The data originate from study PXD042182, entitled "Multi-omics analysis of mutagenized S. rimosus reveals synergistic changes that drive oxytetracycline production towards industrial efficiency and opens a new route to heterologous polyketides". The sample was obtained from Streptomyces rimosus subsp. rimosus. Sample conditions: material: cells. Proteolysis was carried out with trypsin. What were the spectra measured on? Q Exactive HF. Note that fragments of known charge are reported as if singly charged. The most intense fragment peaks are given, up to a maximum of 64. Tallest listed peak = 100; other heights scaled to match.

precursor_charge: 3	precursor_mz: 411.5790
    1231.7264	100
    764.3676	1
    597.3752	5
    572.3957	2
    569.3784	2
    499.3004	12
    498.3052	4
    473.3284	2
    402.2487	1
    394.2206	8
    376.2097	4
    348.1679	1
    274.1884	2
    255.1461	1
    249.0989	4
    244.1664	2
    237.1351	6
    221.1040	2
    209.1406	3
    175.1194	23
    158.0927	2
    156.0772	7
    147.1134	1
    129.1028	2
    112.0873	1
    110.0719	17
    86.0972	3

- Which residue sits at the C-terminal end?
  Arginine [R].

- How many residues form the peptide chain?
  Length: 10 residues.

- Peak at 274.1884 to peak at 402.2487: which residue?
  The interval measures 128.0603 and matches glutamine (Q), residue mass 128.0586.

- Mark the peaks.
  86.0972 imm(L/I), 110.0719 imm(H), 112.0873 imm(R-NH3), 158.0927 y1-NH3+, 175.1194 y1+, 274.1884 y2+, 402.2487 y3+, 498.3052 b4+, 499.3004 y4+, 569.3784 a5+, 597.3752 b5+

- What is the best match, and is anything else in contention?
  - RVIEVHPQVR - very high

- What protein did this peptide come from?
  S-adenosyl methyltransferase (SRIMR7_05735, A0ABY3YVG7), residues 63 to 72.

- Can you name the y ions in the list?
  y1, y2, y3 and y4.

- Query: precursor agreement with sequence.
  Using the theoretical m/z of 411.5789, one obtains an error of +0.2 ppm.

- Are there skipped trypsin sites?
  1, after R1.